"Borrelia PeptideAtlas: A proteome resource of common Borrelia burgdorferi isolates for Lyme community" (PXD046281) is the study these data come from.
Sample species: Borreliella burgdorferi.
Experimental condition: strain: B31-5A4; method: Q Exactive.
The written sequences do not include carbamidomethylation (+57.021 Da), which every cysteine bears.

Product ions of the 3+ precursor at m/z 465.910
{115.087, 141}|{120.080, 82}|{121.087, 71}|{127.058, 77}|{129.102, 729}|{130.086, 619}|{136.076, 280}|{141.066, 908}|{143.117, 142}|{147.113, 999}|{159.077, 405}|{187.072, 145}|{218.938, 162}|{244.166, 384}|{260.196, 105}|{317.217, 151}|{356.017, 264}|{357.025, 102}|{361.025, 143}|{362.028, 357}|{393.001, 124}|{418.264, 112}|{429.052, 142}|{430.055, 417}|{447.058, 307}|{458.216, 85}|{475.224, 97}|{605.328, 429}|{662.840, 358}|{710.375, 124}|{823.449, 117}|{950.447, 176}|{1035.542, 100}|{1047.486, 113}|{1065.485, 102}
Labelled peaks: nothing assigned
Proposed peptide: unidentified
Observed mass: 1394.708 Da